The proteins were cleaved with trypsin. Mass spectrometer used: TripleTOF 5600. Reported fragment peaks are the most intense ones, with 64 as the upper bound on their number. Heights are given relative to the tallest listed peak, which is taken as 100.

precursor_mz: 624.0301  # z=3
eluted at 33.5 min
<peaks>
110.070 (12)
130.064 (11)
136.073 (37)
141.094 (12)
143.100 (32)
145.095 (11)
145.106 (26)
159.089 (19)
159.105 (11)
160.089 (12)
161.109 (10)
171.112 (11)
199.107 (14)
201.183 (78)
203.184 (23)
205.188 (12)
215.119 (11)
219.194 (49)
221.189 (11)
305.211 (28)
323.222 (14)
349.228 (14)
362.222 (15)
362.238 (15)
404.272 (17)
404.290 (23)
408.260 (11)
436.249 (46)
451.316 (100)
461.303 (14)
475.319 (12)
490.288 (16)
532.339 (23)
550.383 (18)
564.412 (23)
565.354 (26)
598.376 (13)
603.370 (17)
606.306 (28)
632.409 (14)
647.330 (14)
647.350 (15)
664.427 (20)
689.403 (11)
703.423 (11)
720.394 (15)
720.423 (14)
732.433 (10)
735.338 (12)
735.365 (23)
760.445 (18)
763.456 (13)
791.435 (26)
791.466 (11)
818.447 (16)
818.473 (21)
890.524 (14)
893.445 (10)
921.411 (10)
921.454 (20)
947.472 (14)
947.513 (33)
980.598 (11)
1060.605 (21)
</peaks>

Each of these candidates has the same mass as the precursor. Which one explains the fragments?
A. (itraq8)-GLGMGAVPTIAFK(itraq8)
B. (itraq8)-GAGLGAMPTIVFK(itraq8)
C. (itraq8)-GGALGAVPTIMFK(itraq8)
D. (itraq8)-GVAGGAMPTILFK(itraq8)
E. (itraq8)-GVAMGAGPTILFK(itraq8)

Final answer: A, (itraq8)-GLGMGAVPTIAFK(itraq8).

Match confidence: high
Peak annotations:
- whole tag, 305.211
- b1, 362.238
- y1, 451.316
- b2, 475.319
- b3, 532.339
- y2, 598.376
- y11-H2O++, 689.403
- b5, 720.394
- b6, 791.435
- b7, 890.524
- y6, 980.598